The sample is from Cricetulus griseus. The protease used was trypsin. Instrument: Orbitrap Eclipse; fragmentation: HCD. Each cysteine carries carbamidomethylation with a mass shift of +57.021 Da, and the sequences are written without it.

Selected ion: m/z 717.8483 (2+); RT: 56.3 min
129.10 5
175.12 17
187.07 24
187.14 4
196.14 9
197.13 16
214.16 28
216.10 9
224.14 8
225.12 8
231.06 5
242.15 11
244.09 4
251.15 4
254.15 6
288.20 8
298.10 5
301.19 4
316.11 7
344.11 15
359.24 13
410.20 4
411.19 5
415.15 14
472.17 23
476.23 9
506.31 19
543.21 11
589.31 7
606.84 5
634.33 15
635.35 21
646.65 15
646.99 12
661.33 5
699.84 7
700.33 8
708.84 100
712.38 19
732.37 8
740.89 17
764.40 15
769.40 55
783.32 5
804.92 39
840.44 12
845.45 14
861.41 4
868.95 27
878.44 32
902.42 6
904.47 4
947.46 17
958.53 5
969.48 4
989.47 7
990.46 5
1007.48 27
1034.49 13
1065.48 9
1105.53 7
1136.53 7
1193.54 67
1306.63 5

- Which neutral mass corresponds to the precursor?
  M = (m/z − 1.00728) × 2 = 1433.682 Da.

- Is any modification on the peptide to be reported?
  Modifications to report: none.

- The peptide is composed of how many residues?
  Length: 12 residues.

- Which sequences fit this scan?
  1) QLGEENEEFALR - confident, 99%

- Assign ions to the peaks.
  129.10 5 ?
175.12 17 y(1)
187.07 24 internal GE
187.14 4 ?
196.14 9 ?
197.13 16 ?
214.16 28 a(2)
216.10 9 internal EN-CO
224.14 8 b(2)-H2O
225.12 8 b(2)-NH3
231.06 5 ?
242.15 11 b(2)
244.09 4 internal EN
251.15 4 ?
254.15 6 ?
288.20 8 y(2)
298.10 5 internal GEE-H2O
301.19 4 ?
316.11 7 internal GEE
344.11 15 ?
359.24 13 y(3)
410.20 4 b(4)-H2O
411.19 5 b(4)-NH3
415.15 14 ?
472.17 23 ?
476.23 9 ?
506.31 19 y(4)
543.21 11 ?
589.31 7 ?
606.84 5 ?
634.33 15 ?
635.35 21 y(5)
646.65 15 ?
646.99 12 ?
661.33 5 ?
699.84 7 ?
700.33 8 ?
708.84 100 precursor-H2O 2+
712.38 19 ?
732.37 8 ?
740.89 17 ?
764.40 15 y(6)
769.40 55 ?
783.32 5 b(7)-NH3
804.92 39 ?
840.44 12 ?
845.45 14 ?
861.41 4 y(7)-NH3
868.95 27 ?
878.44 32 y(7)
902.42 6 ?
904.47 4 ?
947.46 17 ?
958.53 5 ?
969.48 4 ?
989.47 7 y(8)-H2O
990.46 5 y(8)-NH3
1007.48 27 y(8)
1034.49 13 ?
1065.48 9 ?
1105.53 7 ?
1136.53 7 y(9)
1193.54 67 y(10)
1306.63 5 y(11)

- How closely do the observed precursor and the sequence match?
  Taking 717.8466 as the calculated m/z, the error equals +2.4 ppm.